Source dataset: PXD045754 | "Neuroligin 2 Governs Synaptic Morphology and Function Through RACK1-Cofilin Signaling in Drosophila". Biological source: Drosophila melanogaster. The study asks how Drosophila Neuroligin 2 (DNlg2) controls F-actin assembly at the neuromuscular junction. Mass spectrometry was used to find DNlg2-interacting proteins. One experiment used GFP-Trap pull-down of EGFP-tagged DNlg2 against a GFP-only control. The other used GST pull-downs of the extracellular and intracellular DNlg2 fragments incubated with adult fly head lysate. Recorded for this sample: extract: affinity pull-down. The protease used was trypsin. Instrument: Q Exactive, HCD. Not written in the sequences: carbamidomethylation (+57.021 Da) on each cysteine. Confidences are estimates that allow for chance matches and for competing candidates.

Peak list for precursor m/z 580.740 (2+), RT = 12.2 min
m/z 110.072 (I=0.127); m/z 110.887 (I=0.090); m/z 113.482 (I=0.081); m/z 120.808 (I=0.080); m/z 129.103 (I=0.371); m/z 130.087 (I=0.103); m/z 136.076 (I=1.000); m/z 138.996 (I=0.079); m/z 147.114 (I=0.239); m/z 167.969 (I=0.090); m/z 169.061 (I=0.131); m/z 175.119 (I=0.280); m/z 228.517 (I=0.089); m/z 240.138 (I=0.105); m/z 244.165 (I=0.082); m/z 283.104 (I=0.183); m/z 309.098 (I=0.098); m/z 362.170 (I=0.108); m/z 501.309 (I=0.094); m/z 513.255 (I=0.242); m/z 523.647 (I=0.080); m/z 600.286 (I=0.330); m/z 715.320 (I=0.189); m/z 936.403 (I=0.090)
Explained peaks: {"y1": 175.119, "y5": 513.255, "y6": 600.286, "y7": 715.320, "b2": 169.061, "b4": 283.104, "Imm-H": 110.072, "Imm-Y": 136.076}
Interpretation: [-17.0265]-QGGGYDSGSGHR, firm, 99%
Calculated monoisotopic mass: 1159.4643 Da | Matched intensity: 57% | Backbone bonds with an ion: 6 of 11